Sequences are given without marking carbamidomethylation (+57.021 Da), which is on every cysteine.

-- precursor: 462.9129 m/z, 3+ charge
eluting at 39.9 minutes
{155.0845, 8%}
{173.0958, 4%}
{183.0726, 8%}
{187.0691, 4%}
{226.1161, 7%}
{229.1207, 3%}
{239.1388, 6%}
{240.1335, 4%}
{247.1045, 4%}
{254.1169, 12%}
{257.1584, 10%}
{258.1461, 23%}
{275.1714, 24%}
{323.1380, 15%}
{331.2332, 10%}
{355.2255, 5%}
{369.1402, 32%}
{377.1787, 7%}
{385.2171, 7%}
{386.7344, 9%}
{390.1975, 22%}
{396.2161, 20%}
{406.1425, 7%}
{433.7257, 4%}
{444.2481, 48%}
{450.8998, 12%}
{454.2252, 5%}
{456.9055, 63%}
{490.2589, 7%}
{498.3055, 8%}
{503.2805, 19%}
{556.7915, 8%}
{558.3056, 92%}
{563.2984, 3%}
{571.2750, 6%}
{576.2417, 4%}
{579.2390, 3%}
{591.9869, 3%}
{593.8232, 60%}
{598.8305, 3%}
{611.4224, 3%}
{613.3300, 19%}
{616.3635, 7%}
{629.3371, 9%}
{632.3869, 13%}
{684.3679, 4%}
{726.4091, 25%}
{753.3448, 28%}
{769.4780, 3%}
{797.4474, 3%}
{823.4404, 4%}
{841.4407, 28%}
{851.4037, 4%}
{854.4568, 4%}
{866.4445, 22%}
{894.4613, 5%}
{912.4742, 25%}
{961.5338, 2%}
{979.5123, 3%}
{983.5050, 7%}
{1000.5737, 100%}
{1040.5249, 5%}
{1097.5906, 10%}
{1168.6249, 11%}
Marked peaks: 275.1714 [y2], 390.1975 [y3], 503.2805 [y4], 616.3635 [y5], 386.7344 [y6²⁺], 444.2481 [y7²⁺], 1000.5737 [y8], 558.3056 [y9²⁺], 593.8232 [y10²⁺], 396.2161 [y10³⁺], 629.3371 [y11²⁺], 257.1584 [y2-H2O], 258.1461 [y2-NH3], 1097.5906 [y9-H2O], 1168.6249 [y10-H2O], 254.1169 [b3-H2O], 369.1402 [b4-H2O], 753.3448 [b7-H2O], 377.1787 [b7-H2O²⁺], 866.4445 [b8-H2O], 433.7257 [b8-H2O²⁺], 979.5123 [b9-H2O], 490.2589 [b9-H2O²⁺], 456.9055 [p-H2O³⁺], 187.0691 [internal AD], 385.2171 [internal LDR], 498.3055 [internal LDRL]
Leading candidate: EAADLDRLIDQK (almost certain, 99%)
Mods: none | Calculated monoisotopic mass: 1385.7151 Da | Mass error: +1.3 ppm | Source protein: Laminin subunit gamma-1 (Lamc1, P02468) | Position in protein: 1290-1301 | Taxon: Mus musculus | Measured neutral mass: 1385.717 Da

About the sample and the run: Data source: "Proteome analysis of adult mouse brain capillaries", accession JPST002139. organism=Mus musculus. Sample details: time: adult. Proteolytic enzyme: trypsin. Data were collected on TripleTOF 5600.